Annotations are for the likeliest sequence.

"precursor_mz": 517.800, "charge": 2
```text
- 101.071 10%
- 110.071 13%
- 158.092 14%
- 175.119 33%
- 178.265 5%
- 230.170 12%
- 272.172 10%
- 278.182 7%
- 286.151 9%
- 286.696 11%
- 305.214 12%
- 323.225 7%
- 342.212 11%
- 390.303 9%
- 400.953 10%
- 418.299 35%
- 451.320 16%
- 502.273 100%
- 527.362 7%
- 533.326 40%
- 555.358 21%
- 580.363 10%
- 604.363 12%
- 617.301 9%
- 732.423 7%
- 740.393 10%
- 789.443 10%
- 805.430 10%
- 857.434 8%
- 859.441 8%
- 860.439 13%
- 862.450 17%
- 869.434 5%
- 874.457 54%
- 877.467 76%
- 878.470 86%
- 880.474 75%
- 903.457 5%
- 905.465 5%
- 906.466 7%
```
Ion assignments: y1 = 175.119, y5 = 502.273, y6 = 617.301, b1 = 418.299, b2 = 533.326, b3 = 604.363, b4 = 732.423, b5 = 789.443, y1-NH3 = 158.092, y3-NH3 = 286.151, a1 = 390.303, imm. Q = 101.071, cleaved tag = 305.214
ID: [+304.2071]-LDAQGAR
Reliability: 99%
Bonds covered: 6 of 6
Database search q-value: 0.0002
Protein match: Pyruvate dehydrogenase phosphatase regulatory subunit, mitochondrial (Pdpr, Q7TSQ8)
Residues: 465-471

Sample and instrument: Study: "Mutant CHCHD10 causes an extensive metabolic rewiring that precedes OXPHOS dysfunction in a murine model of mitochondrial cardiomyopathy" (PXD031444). The sample is from Mus musculus. The sample: material: heart. Proteins were proteolysed with trypsin. The instrument in this experiment was Orbitrap Fusion Lumos; ions were fragmented by HCD.